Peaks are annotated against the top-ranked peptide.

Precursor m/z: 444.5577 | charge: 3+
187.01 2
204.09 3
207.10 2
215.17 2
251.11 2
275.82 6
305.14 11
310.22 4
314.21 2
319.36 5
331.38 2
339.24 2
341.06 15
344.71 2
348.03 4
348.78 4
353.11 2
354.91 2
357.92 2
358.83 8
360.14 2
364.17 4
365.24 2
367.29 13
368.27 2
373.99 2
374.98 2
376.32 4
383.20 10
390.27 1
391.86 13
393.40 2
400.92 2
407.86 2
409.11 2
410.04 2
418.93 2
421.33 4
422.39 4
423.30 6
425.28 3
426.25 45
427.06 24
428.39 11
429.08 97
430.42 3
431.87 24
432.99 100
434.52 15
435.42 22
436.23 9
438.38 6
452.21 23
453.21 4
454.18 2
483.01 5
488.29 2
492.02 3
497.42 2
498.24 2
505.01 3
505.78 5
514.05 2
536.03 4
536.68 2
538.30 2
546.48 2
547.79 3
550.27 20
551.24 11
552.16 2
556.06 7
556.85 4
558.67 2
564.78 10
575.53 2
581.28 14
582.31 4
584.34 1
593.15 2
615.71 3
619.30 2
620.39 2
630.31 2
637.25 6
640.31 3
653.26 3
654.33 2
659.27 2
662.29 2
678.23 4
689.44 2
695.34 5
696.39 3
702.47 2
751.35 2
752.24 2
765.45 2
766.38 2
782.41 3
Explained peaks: y2 = 204.09, y3 = 305.14, b3 = 364.17, b7-H2O(2+) = 367.29, y7(2+) = 391.86, b8-H2O(2+) = 431.87, y4 = 452.21, y4+i = 453.21, b5 = 550.27, b10(2+) = 564.78, y5 = 581.28, y5+i = 582.31, b6 = 637.25, y6 = 695.34, y6+i = 696.39, y7 = 782.41
Putative peptide: HIIGESNEFTGK (confidence 99%)
PTMs: none; Matched intensity: 22%; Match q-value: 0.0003; Observed mass: 1330.651 Da

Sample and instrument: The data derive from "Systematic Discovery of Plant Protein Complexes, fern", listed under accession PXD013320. The sample analysed here came from Ceratopteris richardii. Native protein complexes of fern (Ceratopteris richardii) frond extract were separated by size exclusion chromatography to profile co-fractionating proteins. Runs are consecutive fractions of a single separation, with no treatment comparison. The sample: run type: fraction series; material: frond extract; extract: native extract, size exclusion chromatography. Protease used: trypsin. Measured on Orbitrap Fusion. Fragment masses are of low resolution, good to about 0.5 m/z.